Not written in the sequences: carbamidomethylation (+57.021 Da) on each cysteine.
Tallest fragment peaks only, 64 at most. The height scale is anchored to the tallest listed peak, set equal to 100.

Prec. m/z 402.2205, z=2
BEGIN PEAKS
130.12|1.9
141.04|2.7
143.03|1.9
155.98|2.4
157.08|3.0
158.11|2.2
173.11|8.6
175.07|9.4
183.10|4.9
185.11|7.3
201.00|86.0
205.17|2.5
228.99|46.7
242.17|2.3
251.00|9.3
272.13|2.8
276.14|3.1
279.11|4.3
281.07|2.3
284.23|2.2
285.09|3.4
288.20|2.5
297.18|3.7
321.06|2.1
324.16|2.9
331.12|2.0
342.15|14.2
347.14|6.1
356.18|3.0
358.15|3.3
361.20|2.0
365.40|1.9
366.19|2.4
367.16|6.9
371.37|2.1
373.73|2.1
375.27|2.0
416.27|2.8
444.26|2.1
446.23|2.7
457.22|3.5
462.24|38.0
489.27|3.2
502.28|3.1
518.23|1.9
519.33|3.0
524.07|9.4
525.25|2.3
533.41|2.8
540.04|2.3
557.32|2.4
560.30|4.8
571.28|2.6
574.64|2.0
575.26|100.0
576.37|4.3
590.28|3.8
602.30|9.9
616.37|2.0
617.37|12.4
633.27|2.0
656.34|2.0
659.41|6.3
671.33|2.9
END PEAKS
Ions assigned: 157.08: y1-H2O, 175.07: y1, 201.00: a2, 228.99: b2, 276.14: y2, 324.16: b3-H2O, 342.15: b3, 347.14: y3, 444.26: y4-H2O, 457.22: b4, 462.24: y4, 557.32: y5-H2O, 575.26: y5, 576.37: y5+i, 671.33: y6-NH3
Suggested sequence: DIIDATR 99%
Modifications: none
Precursor mass error: +9.9 ppm
Backbone bonds with an ion: 5 of 6
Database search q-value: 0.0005
Precursor neutral mass: 802.426 Da
Stretches of unproven order: D1-I2

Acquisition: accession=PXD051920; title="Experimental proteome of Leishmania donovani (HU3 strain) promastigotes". Sample organism: Leishmania donovani. Sample details: strain: HU3; material: promastigote cells; time: mid-logarithmic growth phase; medium: RPMI with 10% fetal bovine serum and hemin. Protease: trypsin. Note that the instrument was LTQ Orbitrap Velos. MS2 resolution: low (0.5 m/z tolerance).